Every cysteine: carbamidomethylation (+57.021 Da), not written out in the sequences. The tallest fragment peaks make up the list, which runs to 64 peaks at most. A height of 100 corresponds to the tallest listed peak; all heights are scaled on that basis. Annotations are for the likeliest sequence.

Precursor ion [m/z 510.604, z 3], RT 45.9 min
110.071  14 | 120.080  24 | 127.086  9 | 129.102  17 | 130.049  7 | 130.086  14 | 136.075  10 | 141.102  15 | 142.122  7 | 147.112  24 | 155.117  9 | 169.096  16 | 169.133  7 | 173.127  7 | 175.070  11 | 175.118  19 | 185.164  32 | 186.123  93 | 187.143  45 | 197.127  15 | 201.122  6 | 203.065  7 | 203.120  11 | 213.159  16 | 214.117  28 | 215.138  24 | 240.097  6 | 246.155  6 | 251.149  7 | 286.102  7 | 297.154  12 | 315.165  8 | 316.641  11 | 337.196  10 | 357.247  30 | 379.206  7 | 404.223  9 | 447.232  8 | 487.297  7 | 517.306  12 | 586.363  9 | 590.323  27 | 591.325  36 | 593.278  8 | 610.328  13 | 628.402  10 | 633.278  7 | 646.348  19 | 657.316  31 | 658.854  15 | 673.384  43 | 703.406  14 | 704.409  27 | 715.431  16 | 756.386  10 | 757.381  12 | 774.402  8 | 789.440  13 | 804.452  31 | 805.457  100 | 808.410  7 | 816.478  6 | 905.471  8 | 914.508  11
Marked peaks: y1 +R = 175.12, y3 +QT = 404.22, y4 +L = 517.31, y5 +E = 646.35, y6 +Q = 774.40, b5 = 657.32, b6 +V = 756.39, y5-NH3^2 = 315.17, y6-NH3 = 757.38
Call: ERELEVQELQTR
Confidence: 0.90
Modifications: none
Formula: C63H108N20O24
Intensity explained: 12%
Bonds covered: 6 of 11
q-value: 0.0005
Protein's organism: Sparus aurata
Precursor neutral mass: 1528.790 Da

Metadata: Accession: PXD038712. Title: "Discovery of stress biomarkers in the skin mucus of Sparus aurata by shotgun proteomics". The sample under study is from Sparus aurata. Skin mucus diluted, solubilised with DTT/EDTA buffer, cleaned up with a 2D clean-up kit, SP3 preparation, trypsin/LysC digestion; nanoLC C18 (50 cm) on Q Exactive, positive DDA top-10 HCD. Protease for the digest: trypsin. MS used: Q Exactive.